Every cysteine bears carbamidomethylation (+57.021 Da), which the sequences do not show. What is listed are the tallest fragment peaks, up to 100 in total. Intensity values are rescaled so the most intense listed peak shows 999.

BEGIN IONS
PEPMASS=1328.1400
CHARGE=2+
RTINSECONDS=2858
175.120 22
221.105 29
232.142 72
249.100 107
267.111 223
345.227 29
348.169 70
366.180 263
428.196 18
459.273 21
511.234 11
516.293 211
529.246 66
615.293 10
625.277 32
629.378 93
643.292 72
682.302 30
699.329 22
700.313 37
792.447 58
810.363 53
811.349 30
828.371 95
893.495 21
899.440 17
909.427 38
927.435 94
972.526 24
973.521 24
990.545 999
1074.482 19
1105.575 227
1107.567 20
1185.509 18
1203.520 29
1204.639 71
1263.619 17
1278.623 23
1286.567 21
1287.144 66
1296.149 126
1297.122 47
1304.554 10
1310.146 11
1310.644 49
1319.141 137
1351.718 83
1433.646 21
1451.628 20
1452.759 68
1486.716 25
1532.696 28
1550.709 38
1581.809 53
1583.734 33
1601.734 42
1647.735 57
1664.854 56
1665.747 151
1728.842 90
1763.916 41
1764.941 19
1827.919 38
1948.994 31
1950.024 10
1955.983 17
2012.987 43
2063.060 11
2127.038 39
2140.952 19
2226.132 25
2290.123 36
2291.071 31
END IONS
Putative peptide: EHVYNGQVM(ox)ETFVDPTYIGNIGR
Confidence: 99%
Modified residues: oxidation on M9
Elemental formula: C117H175N31O38S
Calculated monoisotopic mass: 2654.2435 Da
Intensity explained: 91%
Protein match: Histone-lysine N-methyltransferase SETMAR (SETMAR, Q53H47)
Protein positions: 198-220
Residues the ladder does not order: none
Explained peaks:
y1: 175.120
y2: 232.142
b2-H2O: 249.100
b2: 267.111
y3: 345.227
b3-H2O: 348.169
b3: 366.180
y4: 459.273
b4-H2O: 511.234
y5: 516.293
b4: 529.246
a5: 615.293
b5-H2O: 625.277
y6: 629.378
b5: 643.292
b6-H2O: 682.302
b6: 700.313
y7: 792.447
b7-H2O: 810.363
b7-NH3: 811.349
b7: 828.371
y8: 893.495
a8: 899.440
b8-H2O: 909.427
b8: 927.435
y9-H2O: 972.526
y9-NH3: 973.521
y9: 990.545
b9: 1074.482
y10: 1105.575
b10-H2O: 1185.509
b10: 1203.520
y11: 1204.639
y22^2+: 1263.619
b11-H2O: 1286.567
parent-CH4SO^2+: 1296.149
b11: 1304.554
parent-H2O^2+: 1319.141
y12: 1351.718
b12-H2O: 1433.646
b12: 1451.628
y13: 1452.759
b13-CH4SO: 1486.716
b13-H2O: 1532.696
b13: 1550.709
y14: 1581.809
b14-CH4SO: 1601.734
b14-H2O: 1647.735
y15-CH4SO: 1664.854
b14: 1665.747
y15: 1728.842
y16-CH4SO: 1763.916
y16: 1827.919
y18-CH4SO: 1948.994
y17: 1955.983
y18: 2012.987
y19: 2127.038
y20: 2290.123

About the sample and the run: Material from Homo sapiens was analysed. Cleaved with trypsin. The method of fragmentation was HCD.